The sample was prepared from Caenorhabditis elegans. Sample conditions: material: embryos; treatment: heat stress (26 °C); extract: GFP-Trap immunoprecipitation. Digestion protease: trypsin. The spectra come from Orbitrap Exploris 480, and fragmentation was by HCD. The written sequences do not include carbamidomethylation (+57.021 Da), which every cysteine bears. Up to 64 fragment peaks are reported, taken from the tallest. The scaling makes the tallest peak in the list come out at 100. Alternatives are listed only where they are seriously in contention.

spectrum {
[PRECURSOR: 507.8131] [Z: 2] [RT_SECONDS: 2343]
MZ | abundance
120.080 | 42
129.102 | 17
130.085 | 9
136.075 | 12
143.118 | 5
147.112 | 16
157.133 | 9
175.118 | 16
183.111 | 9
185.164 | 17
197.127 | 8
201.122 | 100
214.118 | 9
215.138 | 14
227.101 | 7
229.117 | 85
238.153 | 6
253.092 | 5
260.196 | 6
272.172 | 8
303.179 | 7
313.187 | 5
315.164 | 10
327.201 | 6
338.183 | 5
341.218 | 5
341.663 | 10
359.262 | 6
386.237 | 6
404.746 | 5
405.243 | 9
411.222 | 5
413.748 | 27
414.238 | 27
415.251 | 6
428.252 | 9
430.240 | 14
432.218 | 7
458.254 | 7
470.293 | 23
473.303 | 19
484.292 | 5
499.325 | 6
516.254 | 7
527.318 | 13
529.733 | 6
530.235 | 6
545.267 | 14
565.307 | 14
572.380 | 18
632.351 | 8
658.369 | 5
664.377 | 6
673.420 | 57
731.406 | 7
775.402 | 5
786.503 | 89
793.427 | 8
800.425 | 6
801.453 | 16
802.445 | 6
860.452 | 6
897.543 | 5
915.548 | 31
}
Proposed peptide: VEITVNVIK [very high, 99%]
PTMs: none; Theoretical neutral mass: 1013.6121 Da; Error: -0.4 ppm; Intensity explained: 53%; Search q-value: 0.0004; Protein match: BTB domain-containing protein (CELE_R10E4.1, Q21899); Position in protein: 124-132; Protein's organism: Caenorhabditis elegans; Order taken from the database: none
Assignments:
147.11,y1
260.20,y2
359.26,y3
473.30,y4
572.38,y5
673.42,y6
786.50,y7
915.55,y8
229.12,b2
129.10,y1-H2O
130.09,y1-NH3
897.54,y8-H2O
201.12,a2
197.13,int. IT-H2O
214.12,int. VN
215.14,int. IT
313.19,int. VNV
315.16,int. TVN
327.20,int. NVI